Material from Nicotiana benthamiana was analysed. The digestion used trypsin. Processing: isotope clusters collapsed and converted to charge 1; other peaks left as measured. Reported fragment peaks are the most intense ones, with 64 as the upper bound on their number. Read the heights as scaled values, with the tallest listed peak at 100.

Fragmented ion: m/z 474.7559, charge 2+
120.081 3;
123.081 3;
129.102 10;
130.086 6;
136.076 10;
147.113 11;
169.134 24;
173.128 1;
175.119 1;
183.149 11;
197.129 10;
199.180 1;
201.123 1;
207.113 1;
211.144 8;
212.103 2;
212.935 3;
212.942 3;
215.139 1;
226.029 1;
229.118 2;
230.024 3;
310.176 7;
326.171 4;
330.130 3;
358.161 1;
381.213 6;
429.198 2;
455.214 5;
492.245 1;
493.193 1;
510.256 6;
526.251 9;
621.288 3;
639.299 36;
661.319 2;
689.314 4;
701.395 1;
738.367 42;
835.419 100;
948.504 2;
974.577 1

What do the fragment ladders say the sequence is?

The 2+ precursor at m/z 474.7559 corresponds to a neutral mass of 947.497 Da.

y series, read from the C-terminus, beginning at water plus a proton (19.018):
y1 147.113: +128.095 = K
y3 381.213: +234.100 = a gap, perhaps A + Y, or F + S, or H + P
y ion 738.367: +357.154 = a gap, not read here
y ion 835.419: +97.052 = P
Step from the last y ion to MH+: 113.09 = L/I

Here is the b series, read from the N-terminus and starting from a proton (1.007):
b2 211.144: +210.137 = a gap, perhaps L/I + P
b3 326.171: +115.027 = D
b4 455.214: +129.043 = E

b 455.214 plus y 381.213 differs from the neutral mass plus two protons by 113.08 = L/I

Reading, N- to C-terminus: LPDEL[234.100]K (unresolved stretches are given as masses). Each L may be isoleucine.

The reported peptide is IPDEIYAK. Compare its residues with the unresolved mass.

The gap of 234.100 is YA, calculated 234.100.
Whole peptide: calculated 947.496 Da, measured 947.497.

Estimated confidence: near certain
Peak assignments: 147.113 = y1 | 381.213 = y3 | 738.367 = y6 | 835.419 = y7 | 211.144 = b2 | 326.171 = b3 | 455.214 = b4 | 129.102 = y1-H2O | 130.086 = y1-NH3 | 201.123 = y2-NH3 | 183.149 = a2 | 948.504 = prec | 358.161 = internal-DEI | 689.314 = internal-PDEIYA | 136.076 = imm(Y)